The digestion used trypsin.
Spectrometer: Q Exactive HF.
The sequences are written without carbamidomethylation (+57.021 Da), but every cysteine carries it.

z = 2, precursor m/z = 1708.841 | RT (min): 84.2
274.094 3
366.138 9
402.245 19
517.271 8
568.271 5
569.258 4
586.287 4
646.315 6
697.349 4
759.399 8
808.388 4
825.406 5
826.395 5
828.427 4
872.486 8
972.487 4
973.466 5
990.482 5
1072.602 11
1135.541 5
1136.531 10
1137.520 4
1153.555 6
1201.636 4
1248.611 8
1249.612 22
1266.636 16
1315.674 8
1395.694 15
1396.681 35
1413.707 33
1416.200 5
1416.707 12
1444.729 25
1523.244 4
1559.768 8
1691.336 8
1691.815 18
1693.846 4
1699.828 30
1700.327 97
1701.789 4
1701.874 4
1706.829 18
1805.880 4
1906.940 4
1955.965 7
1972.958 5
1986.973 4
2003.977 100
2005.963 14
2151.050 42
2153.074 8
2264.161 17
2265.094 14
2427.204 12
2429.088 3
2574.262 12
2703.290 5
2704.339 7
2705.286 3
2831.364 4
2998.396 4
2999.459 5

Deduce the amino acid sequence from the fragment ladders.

The precursor's neutral mass is 3415.667 Da, given m/z 1708.841 and charge 2+.

y fragments, read from the C-terminus, starting with one water and one proton (19.018):
y? 402.245: +383.227 = residues not identified by this step
y? 517.271: +115.026 = D
y? 646.315: +129.044 = E
y? 759.399: +113.084 = L/I
y? 872.486: +113.087 = L/I
y? 1072.602: +200.116 = a gap consistent with L/I + S, or T + V
y? 1201.636: +129.034 = E
y? 1315.674: +114.038 = N
y? 1444.729: +129.055 = E
y? 1559.768: +115.039 = D
y? 1706.829: +147.061 = F
y? 1805.880: +99.051 = V
y? 1906.940: +101.060 = T
y? 2003.977: +97.037 = P
y? 2151.050: +147.073 = F
y? 2427.204: +276.154 = a gap consistent with L/I + Y
y? 2574.262: +147.058 = F
y? 2703.290: +129.028 = E
From the end of the y ladder to the whole peptide (MH+): 713.38 = residues not identified by this step

b-ion ladder, read starting at the N-terminus, from a single proton (1.007):
b? 586.287: +585.280 = residues not identified by this step
b? 990.482: +404.195 = residues not identified by this step
b? 1153.555: +163.073 = Y
b? 1266.636: +113.081 = L/I
b? 1413.707: +147.071 = F
b? 1972.958: +559.251 = residues not identified by this step

Between the cleavages of b 586.287 and y 2703.290, by the precursor mass: 128.10 = K

The steps fix [585.280]KEFYLFPTVFDENE[200.116]LLED[383.227], where a mass stands for residues that they leave open. Read L as L or I.

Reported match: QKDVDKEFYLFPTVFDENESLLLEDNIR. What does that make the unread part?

585.280 = QKDVD (calculated 585.276)
200.116 = SL (calculated 200.116)
383.227 = NIR (calculated 383.228)
The peptide's calculated mass is 3415.682 Da.

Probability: 0.99
Fragment annotation: y3+ 402.245; y4+ 517.271; b5-H2O+ 568.271; b5-NH3+ 569.258; b5+ 586.287; y5+ 646.315; b6-NH3+ 697.349; y6+ 759.399; b7-H2O+ 825.406; b7-NH3+ 826.395; y7+ 872.486; b8-H2O+ 972.487; b8-NH3+ 973.466; b8+ 990.482; y9+ 1072.602; b9-H2O+ 1135.541; b9-NH3+ 1136.531; b9+ 1153.555; y10+ 1201.636; b10-H2O+ 1248.611; b10-NH3+ 1249.612; b10+ 1266.636; y11+ 1315.674; b11-H2O+ 1395.694; b11-NH3+ 1396.681; b11+ 1413.707; y23++ 1416.200; y23++ 13C 1416.707; y12+ 1444.729; y25++ 1523.244; y13+ 1559.768; b14-NH3+ 1693.846; precursor-H2O++ 1699.828; precursor-NH3++ 1700.327; y14+ 1706.829; y15+ 1805.880; y16+ 1906.940; b16-NH3+ 1955.965; b16+ 1972.958; y17-NH3+ 1986.973; y17+ 2003.977; y18+ 2151.050; y19+ 2264.161; y20+ 2427.204; y21+ 2574.262; y22+ 2703.290; y23+ 2831.364; b25-NH3+ 2998.396